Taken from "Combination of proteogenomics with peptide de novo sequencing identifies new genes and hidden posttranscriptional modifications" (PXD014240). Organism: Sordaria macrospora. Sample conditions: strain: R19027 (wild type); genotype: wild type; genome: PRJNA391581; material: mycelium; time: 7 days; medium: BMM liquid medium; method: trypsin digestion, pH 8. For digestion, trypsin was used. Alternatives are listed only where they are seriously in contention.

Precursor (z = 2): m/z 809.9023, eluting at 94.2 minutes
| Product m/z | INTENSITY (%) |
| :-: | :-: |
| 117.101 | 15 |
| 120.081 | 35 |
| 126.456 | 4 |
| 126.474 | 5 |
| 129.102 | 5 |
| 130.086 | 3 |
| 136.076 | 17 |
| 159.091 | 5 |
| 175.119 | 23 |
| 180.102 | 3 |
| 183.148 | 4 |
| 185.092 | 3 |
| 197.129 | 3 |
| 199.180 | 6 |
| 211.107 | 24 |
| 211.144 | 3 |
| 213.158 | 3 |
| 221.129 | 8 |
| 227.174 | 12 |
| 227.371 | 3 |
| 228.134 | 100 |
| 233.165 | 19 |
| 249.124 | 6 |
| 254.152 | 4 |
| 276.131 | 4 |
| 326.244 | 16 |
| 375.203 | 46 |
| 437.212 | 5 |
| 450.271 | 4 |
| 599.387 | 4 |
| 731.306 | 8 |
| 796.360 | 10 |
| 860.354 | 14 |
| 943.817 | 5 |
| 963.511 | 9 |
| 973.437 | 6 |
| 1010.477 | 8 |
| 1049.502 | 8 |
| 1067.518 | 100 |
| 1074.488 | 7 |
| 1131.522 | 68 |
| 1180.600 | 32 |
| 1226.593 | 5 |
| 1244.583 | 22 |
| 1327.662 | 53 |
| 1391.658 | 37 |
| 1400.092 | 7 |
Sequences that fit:
  VQFIGTIEM(+15.99)FFDR | 0.99
Mods: oxidation on M9
Calculated mass: 1617.7861 Da
Share of listed intensity explained: 63%
Measured neutral mass: 1617.790 Da
Order not fixed by the main ion series: V1-Q2, M9-F10, F11-D12
Matched peaks: 228.13 is b2, 1131.52 is y9, 1327.66 is y11-CH4SO, 375.20 is b3, 1391.66 is y11, 120.08 is imm. F, 1180.60 is y10-CH4SO, 211.11 is b2-NH3, 175.12 is y1, 1244.58 is y10, 860.35 is y6, 796.36 is y6-CH4SO, 731.31 is y5, 1074.49 is y8, 973.44 is y7, 1226.59 is y10-H2O, 437.21 is y3, 276.13 is internal QF